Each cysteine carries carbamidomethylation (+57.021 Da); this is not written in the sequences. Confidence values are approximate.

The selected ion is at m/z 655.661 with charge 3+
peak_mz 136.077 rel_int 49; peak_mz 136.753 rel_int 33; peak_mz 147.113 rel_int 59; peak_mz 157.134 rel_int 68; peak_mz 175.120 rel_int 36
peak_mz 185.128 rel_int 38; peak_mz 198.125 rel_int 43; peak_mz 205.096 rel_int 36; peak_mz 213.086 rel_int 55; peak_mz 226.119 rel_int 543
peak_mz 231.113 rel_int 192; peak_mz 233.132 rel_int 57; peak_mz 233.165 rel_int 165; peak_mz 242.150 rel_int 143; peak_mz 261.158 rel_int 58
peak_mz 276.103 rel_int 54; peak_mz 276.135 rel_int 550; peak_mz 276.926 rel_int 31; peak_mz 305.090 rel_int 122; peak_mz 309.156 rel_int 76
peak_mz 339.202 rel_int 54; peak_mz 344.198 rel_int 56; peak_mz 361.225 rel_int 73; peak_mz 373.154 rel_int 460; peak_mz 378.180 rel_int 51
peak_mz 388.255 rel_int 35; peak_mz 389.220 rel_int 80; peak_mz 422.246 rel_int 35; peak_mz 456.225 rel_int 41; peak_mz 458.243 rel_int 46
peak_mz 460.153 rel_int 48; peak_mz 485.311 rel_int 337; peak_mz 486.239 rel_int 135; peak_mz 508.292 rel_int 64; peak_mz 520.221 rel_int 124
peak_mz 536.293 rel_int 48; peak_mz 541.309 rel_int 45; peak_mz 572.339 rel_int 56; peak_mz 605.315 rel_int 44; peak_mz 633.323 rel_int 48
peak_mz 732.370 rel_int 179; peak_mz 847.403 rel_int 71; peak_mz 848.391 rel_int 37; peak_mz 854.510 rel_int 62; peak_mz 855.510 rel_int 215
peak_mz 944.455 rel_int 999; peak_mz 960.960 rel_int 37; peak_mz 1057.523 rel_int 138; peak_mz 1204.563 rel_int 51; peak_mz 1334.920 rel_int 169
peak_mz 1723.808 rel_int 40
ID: GAFLFPQM[+15.9949]IPDCSPAGLK
Est. probability: 99%
Mods: oxidation on M8; Molecular formula: C89H137N21O25S2; Share of listed intensity explained: 74%; Backbone bonds with an ion: 12 of 17; Observed mass: 1963.961 Da; Stretches of unproven order: G1-F3, P6-Q7, A15-L17
Assigned peaks:
| m/z | ion |
|---|---|
| 147.113 | y1+ |
| 198.125 | int(PQ-CO) |
| 213.086 | int(PD) |
| 226.119 | int(PQ) |
| 233.165 | int(FL-CO) |
| 242.150 | int(AGL) |
| 261.158 | int(FL) |
| 276.103 | int(QM[+15.9949]) |
| 276.135 | b3+ |
| 339.202 | int(PAGL) |
| 361.225 | a4+ |
| 373.154 | int(PQM[+15.9949]) |
| 388.255 | y4+ |
| 389.220 | b4+ |
| 460.153 | int(PDCS) |
| 485.311 | y5+ |
| 486.239 | int(PQM[+15.9949]I) |
| 508.292 | a5+ |
| 520.221 | int(FPQM[+15.9949]) |
| 536.293 | b5+ |
| 572.339 | y6+ |
| 732.370 | y7+ |
| 847.403 | y8+ |
| 944.455 | y9+ |
| 1057.523 | y10+ |
| 1204.563 | y11+ |

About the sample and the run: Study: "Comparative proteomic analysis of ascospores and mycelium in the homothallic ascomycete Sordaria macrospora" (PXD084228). Origin (species): Sordaria macrospora. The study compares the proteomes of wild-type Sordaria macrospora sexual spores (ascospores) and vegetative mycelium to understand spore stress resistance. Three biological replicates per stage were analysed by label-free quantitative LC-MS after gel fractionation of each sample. Experimental condition: genotype: wild type; medium: SWG medium. Proteolytic enzyme: trypsin. The peptide ions were fragmented by HCD; the mass spectrometer was Q Exactive HF.